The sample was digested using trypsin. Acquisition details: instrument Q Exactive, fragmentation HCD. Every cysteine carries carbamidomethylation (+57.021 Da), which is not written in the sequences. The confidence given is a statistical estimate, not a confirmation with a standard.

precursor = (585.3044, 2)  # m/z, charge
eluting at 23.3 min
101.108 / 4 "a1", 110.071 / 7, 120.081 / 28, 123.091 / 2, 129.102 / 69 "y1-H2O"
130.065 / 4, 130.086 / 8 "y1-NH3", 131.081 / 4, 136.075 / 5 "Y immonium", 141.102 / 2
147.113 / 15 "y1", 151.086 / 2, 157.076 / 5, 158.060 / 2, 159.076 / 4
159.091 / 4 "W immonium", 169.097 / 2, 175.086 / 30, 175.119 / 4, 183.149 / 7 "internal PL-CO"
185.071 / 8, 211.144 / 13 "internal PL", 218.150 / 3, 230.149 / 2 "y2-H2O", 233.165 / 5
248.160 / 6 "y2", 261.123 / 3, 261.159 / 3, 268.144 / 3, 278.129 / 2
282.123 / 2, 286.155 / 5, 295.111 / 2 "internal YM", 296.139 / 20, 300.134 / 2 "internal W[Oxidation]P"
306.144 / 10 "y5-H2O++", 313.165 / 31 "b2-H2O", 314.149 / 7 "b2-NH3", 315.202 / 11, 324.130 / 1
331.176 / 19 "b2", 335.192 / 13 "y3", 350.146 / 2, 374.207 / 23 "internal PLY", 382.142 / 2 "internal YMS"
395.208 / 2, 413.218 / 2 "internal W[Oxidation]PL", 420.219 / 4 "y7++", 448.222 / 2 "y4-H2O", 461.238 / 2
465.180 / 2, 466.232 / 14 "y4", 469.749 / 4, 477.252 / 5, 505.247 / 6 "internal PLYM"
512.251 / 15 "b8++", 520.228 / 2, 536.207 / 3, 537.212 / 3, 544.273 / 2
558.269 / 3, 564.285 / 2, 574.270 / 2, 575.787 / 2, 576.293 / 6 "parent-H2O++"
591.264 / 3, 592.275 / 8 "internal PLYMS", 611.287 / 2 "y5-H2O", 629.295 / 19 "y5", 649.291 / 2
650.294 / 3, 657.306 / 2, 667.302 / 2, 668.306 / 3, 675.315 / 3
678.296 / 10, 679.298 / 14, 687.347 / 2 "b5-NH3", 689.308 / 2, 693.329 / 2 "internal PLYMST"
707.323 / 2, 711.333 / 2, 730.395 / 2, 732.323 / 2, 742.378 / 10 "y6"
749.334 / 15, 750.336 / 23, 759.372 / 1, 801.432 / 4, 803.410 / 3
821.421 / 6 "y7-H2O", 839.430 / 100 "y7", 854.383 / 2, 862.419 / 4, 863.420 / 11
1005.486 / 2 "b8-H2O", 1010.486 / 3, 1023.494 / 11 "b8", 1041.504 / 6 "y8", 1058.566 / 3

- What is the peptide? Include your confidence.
  KW[Oxidation]PLYMSTK (fairly confident, 90%)

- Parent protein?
  Isocitrate dehydrogenase [NADP], mitochondrial (IDH2, P48735), residues 243 to 251.